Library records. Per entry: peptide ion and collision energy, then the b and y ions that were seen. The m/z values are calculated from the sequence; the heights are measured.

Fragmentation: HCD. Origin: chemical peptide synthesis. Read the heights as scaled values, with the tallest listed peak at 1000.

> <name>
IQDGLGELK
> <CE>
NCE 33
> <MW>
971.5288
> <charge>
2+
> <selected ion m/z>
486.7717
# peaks
147.1128 <250> y1
242.1499 <160> b2
260.1969 <310> y2
280.1761 <10> y5^2+
357.1768 <30> b3
389.2395 <70> y3
430.2296 <30> y8^2+
446.2609 <310> y4
559.3450 <80> y5
616.3665 <270> y6
731.3934 <1000> y7
859.4520 <140> y8

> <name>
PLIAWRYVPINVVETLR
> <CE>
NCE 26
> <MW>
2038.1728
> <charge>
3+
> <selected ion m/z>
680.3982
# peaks
175.1190 <20> y1
211.1441 <390> b2
324.2282 <100> b3
369.2265 <20> b6^2+
389.2507 <50> y3
395.2653 <50> b4
415.7402 <20> y7^2+
450.7581 <130> b7^2+
500.2924 <330> b8^2+
518.2933 <140> y4
520.8086 <270> y9^2+
548.8187 <190> b9^2+
605.3608 <80> b10^2+
617.3617 <300> y5
662.3823 <140> b11^2+
711.9164 <100> b12^2+
716.4301 <120> y6
729.9250 <50> y12^2+
737.4457 <10> b6
761.4507 <10> b13^2+
822.9647 <240> y13^2+
830.4730 <340> y7
858.4832 <550> y14^2+
900.5090 <50> b7
915.0253 <1000> y15^2+
943.5571 <50> y8
971.5673 <270> y16^2+
999.5775 <340> b8
1040.6099 <330> y9
1209.7142 <70> b10
1323.7572 <40> b11

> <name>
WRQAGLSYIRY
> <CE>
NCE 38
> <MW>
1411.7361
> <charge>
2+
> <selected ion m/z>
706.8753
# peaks
182.0812 <1000> y1
338.1823 <200> y2
343.1877 <333> b2
451.2664 <233> y3
471.2463 <133> b3
599.3049 <100> b5
613.8356 <100> y10^2+
614.3297 <167> y4
616.3384 <233> b10^2+
701.3617 <167> y5
712.3889 <167> b6
799.4210 <467> b7
871.4672 <433> y7
942.5043 <433> y8
962.4843 <500> b8
1070.5629 <733> y9
1075.5684 <167> b9

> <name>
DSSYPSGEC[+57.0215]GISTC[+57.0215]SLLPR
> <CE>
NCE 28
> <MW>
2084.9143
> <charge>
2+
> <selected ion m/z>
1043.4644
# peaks
175.1190 <60> y1
203.0663 <10> b2
272.1717 <270> y2
290.0983 <60> b3
385.2558 <100> y3
453.1616 <20> b4
498.3398 <20> y4
585.3719 <40> y5
745.4025 <50> y6
768.8609 <10> y14^2+
817.3873 <1000> y15^2+
823.3104 <10> b8
846.4502 <50> y7
898.9189 <140> y16^2+
933.4822 <290> y8
1046.5663 <40> y9
1103.5878 <120> y10
1153.4467 <10> b11
1263.6184 <130> y11
1392.6610 <10> y12
1449.6825 <40> y13
1633.7672 <40> y15

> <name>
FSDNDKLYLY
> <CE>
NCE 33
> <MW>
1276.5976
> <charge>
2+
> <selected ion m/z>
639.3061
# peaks
182.0812 <1000> y1
235.1077 <270> b2
295.1652 <370> y2
350.1347 <70> b3
579.2045 <170> b5
699.4076 <80> y5
707.2995 <150> b6
814.4345 <50> y6
820.3835 <470> b7
928.4775 <60> y7
983.4469 <530> b8
1043.5044 <90> y8
1096.5310 <140> b9
1130.5364 <140> y9

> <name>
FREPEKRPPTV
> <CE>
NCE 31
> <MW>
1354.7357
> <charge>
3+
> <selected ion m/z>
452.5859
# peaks
118.0863 <588> y1
217.1133 <206> b3^2+
219.1339 <88> y2
265.6397 <147> b4^2+
304.1768 <206> b2
330.1610 <147> b5^2+
349.2214 <235> y6^2+
413.2395 <471> y4
433.2194 <912> b3
462.2691 <441> y8^2+
472.2591 <588> b7^2+
520.7855 <206> b8^2+
526.7904 <29> y9^2+
530.2722 <147> b4
569.3406 <382> y5
619.8356 <1000> b10^2+
659.3148 <559> b5
697.4355 <323> y6
826.4781 <59> y7

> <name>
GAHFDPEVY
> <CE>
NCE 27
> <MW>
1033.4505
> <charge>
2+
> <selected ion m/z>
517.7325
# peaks
182.0812 <800> y1
266.1248 <70> b3
281.1496 <250> y2
313.1401 <30> b6^2+
377.6614 <80> b7^2+
413.1932 <80> b4
427.1956 <40> b8^2+
528.2201 <360> b5
625.2729 <50> b6
754.3155 <1000> b7
853.3839 <510> b8

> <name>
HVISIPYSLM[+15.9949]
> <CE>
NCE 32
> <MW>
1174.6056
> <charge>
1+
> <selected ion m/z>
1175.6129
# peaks
166.0532 <130> y1
237.1346 <670> b2
279.1373 <80> y2
350.2187 <460> b3
366.1693 <100> y3
437.2507 <520> b4
550.3348 <280> b5
626.2854 <1000> y5
739.3695 <70> y6
1010.5670 <50> b9

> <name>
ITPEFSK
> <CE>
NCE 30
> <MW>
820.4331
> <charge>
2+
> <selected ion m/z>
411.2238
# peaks
147.1128 <50> y1
215.1390 <290> b2
234.1448 <100> y2
304.1579 <480> y5^2+
354.6818 <30> y6^2+
381.2133 <330> y3
510.2558 <130> y4
607.3086 <1000> y5
708.3563 <130> y6

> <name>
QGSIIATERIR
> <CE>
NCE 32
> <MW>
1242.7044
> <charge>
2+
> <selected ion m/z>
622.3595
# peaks
175.1190 <1000> y1
186.0873 <220> b2
273.1194 <310> b3
288.2030 <140> y2
373.2194 <40> y6^2+
386.2034 <130> b4
429.7614 <70> y7^2+
444.3041 <220> y3
486.3035 <70> y8^2+
529.8195 <130> y9^2+
535.3036 <40> b10^2+
573.3467 <30> y4
674.3944 <150> y5
745.4315 <360> y6
858.5156 <390> y7
956.5160 <130> b9
971.5997 <80> y8
1058.6317 <80> y9
1069.6000 <130> b10
1115.6531 <60> y10

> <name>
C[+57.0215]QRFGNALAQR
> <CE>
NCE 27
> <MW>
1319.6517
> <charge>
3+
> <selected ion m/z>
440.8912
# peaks
175.1190 <90> y1
187.6110 <20> y3^2+
223.1024 <20> b3^2+
244.1530 <40> y4^2+
289.0965 <20> b2
303.1775 <120> y2
325.1474 <20> b5^2+
374.2146 <1000> y3
382.1689 <180> b6^2+
417.6874 <150> b7^2+
445.1976 <40> b3
487.2987 <430> y4
516.7885 <140> y9^2+
558.3358 <160> y5
580.8178 <90> y10^2+
592.2661 <10> b4
649.2875 <80> b5
672.3787 <40> y6
729.4002 <30> y7
763.3304 <130> b6
834.3676 <200> b7

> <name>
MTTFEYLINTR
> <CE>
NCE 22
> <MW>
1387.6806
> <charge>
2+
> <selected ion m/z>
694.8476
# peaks
175.1190 <50> y1
233.0954 <450> b2
276.1666 <130> y2
334.1431 <110> b3
390.2096 <610> y3
454.7455 <10> y7^2+
481.2115 <100> b4
503.2936 <660> y4
528.2797 <40> y8^2+
578.8035 <350> y9^2+
610.2542 <210> b5
616.3777 <550> y5
629.3273 <100> y10^2+
773.3174 <130> b6
779.4410 <1000> y6
886.4015 <160> b7
908.4836 <820> y7
999.4856 <110> b8
1055.5520 <590> y8
1113.5286 <20> b9
1156.5997 <650> y9
1214.5762 <20> b10
1257.6473 <130> y10